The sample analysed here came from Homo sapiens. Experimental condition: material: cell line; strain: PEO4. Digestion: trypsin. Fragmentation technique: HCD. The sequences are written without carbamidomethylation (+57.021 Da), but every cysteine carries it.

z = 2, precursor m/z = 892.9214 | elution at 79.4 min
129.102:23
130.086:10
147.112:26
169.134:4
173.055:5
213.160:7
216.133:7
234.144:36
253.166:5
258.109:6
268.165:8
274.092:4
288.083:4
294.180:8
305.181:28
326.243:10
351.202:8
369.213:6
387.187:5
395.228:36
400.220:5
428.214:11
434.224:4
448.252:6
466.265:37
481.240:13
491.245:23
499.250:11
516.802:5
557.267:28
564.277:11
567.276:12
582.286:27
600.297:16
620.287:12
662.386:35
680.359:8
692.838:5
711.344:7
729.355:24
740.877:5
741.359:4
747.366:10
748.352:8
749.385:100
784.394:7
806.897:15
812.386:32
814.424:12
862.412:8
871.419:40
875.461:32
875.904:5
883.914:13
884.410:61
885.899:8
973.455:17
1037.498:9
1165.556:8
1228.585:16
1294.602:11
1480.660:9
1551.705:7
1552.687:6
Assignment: (+43.01)-EDLRPSAPQQEGEASK (prob. 99%)
PTMs: carbamylation on the N-terminus | Molecular formula: C72H117N23O30 | Theoretical neutral mass: 1783.8337 Da | Precursor mass error: -3.0 ppm | Intensity explained: 55% | Cleavages seen: 12 of 15 | Source protein: Gamma-synuclein (SNCG, O76070) | Location: 98-113 | Precursor neutral mass: 1783.828 Da | Residues whose order the peaks leave open: P5-A7, P8-Q9
Peak annotations: 147.112 (y(1)), 234.144 (y(2)), 305.181 (y(3)), 434.224 (y(4)), 491.245 (y(5)), 620.287 (y(6)), 748.352 (y(7)), 973.455 (y(9)), 1228.585 (y(12)), 692.838 (y(13)++), 749.385 (y(14)++), 806.897 (y(15)++), 173.055 (b(1)), 288.083 (b(2)), 557.267 (b(4)), 812.386 (b(7)), 1037.498 (b(9)), 1165.556 (b(10)), 1294.602 (b(11)), 1480.660 (b(13)), 1551.705 (b(14)), 129.102 (y(1)-H2O), 130.086 (y(1)-NH3), 216.133 (y(2)-H2O), 740.877 (y(14)-NH3++), 784.394 (a(7)), 883.914 (precursor-H2O++), 884.410 (precursor-NH3++), 258.109 (int. QE), 481.240 (int. PSAPQ)